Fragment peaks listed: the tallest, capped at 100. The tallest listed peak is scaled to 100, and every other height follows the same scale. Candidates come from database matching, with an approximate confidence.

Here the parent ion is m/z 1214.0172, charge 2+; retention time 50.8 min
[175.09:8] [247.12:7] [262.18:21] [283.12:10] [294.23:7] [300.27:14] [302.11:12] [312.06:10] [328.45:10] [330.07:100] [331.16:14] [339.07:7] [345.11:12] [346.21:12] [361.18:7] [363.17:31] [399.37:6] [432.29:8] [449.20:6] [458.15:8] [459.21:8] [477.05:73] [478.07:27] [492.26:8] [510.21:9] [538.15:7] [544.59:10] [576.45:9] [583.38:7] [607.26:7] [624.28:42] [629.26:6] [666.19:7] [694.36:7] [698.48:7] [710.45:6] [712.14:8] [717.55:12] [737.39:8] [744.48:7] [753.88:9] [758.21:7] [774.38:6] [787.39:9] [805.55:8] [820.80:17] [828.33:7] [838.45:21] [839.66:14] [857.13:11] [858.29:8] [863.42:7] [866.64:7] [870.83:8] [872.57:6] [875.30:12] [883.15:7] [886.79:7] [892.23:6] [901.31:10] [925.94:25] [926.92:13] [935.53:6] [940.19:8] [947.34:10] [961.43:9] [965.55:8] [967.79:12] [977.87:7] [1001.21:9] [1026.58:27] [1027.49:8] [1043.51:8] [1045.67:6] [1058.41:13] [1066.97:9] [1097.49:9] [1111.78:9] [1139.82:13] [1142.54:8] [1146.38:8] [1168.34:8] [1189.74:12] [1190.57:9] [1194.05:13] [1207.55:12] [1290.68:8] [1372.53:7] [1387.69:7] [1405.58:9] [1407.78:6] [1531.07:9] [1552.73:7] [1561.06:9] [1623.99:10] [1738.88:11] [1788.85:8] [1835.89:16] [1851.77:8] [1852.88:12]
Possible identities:
- [+27.9949]-DDAFVNNAM[+15.9949]DTYTSTLNFTDK (80%)
Marked peaks:
330.07 → b3
477.05 → b4
624.28 → y5
363.17 → y3
1026.58 → y9
478.07 → b4 iso1
838.45 → y7
262.18 → y2
345.11 → y3-18
302.11 → a3
875.30 → b8
312.06 → b3-18
510.21 → y4
787.39 → b7-17
1405.58 → y12
492.26 → y4-18
1851.77 → y16
737.39 → y6
1142.54 → y20(2+)
1027.49 → y9 iso1
1290.68 → y11
694.36 → y12-18(2+)
1387.69 → y12-18
607.26 → y5-17
1552.73 → y13
449.20 → a4

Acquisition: Experimental condition: organism: Ruminiclostridium cellulolyticum + Desulfovibrio vulgaris + Methanospirillum hungatei + Methanosaeta concilii; strain: H10 + Hildenborough + JF-1 + GP6; material: cells (quad-culture cell pellet); medium: modified VM medium with 10 g/L cellulose. Peptides were produced with trypsin as the protease. MS2 spectra: HCD, acquired on LTQ Orbitrap Elite. Fragment m/z values are accurate only to about 0.5.